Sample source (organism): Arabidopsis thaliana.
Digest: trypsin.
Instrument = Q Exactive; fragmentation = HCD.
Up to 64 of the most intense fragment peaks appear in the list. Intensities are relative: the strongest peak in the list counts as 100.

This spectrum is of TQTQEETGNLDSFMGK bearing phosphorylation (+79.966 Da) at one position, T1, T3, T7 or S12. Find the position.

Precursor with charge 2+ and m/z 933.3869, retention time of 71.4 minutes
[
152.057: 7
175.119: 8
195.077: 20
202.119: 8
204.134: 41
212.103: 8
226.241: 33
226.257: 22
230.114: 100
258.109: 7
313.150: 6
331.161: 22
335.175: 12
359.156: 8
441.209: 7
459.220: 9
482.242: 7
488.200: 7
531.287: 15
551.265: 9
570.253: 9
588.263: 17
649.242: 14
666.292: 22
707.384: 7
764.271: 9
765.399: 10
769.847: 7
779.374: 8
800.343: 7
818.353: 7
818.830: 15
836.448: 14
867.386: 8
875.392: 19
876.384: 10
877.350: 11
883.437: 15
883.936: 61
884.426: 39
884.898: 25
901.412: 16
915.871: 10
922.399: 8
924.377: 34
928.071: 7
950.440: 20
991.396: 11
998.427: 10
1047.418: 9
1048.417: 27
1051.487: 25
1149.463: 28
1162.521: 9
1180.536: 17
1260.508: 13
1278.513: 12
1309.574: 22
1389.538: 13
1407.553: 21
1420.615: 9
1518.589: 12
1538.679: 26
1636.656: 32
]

S12 is the site: TQTQEETGNLDS(ph)FMGK. Judged by y5 at 649.242, y7 at 877.350 and y9 at 1048.417, the fit is to S12 and not to T7. A modification at S12 accounts for b3 at 331.161, y9 at 1048.417 and y10 at 1149.463, whereas one at T3 does not. With the modification on S12 there is a fit to b2 at 230.114, y10 at 1149.463 and y14 at 1636.656; with it on T1 there is not.

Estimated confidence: 0.99
Identified fragments:
230.114  b2
204.134  y2
924.377  prec-H2O++
1636.656  y14
1149.463  y10
1048.417  y9
1538.679  y14-H3PO4
1051.487  y10-H3PO4
331.161  b3
1309.574  y12-H3PO4
666.292  y6-H3PO4
1407.553  y12
950.440  y9-H3PO4
588.263  b5
1180.536  y11-H3PO4
818.830  y14++
649.242  y5
1389.538  y12-H2O
1260.508  y11-H2O
1278.513  y11
1518.589  y13-NH3
335.175  y3
877.350  y7
991.396  y8
764.271  y6
551.265  y5-H3PO4
459.220  b4
570.253  b5-H2O
212.103  b2-H2O
359.156  int. TQE
779.374  y7-H3PO4
202.119  a2
818.353  b7
258.109  int. QE
769.847  y14-H3PO4++
488.200  int. TQEE
800.343  b7-H2O
441.209  b4-H2O
482.242  y4
313.150  b3-H2O